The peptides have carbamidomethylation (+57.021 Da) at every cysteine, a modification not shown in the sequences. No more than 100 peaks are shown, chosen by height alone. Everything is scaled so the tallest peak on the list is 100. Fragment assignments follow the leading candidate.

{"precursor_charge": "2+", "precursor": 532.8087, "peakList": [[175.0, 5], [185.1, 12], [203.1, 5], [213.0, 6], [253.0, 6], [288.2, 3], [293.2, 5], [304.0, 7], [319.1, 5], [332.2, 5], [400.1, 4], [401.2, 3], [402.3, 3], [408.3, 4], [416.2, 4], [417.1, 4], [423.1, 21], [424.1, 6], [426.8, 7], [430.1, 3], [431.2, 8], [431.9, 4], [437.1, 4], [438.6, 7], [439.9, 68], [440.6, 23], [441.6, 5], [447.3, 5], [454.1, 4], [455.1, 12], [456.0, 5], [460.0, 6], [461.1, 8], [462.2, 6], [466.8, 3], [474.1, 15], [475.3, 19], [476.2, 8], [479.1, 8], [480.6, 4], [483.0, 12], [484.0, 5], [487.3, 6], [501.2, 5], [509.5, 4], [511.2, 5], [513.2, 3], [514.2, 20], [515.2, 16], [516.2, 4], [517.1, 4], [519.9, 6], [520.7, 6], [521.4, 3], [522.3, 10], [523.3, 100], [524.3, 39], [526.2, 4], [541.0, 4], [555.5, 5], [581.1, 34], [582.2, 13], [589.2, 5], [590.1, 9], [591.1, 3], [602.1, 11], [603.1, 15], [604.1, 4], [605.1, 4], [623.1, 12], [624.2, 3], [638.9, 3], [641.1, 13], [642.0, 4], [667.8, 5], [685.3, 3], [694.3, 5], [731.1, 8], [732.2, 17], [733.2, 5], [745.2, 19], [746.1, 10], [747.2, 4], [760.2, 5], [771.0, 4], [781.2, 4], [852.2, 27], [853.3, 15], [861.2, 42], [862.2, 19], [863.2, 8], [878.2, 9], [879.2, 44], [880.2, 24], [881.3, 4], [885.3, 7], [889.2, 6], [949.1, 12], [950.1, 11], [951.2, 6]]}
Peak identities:
- 175.0: y1
- 288.2: y2
- 623.1: y5
- 694.3: y6
- 852.2: y8
- 213.0: b2
- 185.1: a2
- 523.3: precursor-H2O²⁺
- 624.2: y5+i
- 853.3: y8+i
Suggested sequence: LVASAYATLR 99%
PTMs: none; Calculated mass: 1063.6026 Da; Error: +0.2 ppm; Bond coverage: 5 of 9; Source protein: Peptidase A1 domain-containing protein (KP509_04G002700, A0A8T2UU33); Neutral mass: 1063.603 Da; Order not fixed by the main ion series: L1-V2, A3-S4, Y6-T8

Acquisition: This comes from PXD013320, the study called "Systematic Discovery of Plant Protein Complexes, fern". The specimen is from Ceratopteris richardii. The sample: run type: fraction series; material: frond extract; extract: native extract, size exclusion chromatography. Proteins were proteolysed with trypsin. Instrument used: Orbitrap Fusion. Fragments were measured at unit resolution, so match them within 0.5 m/z.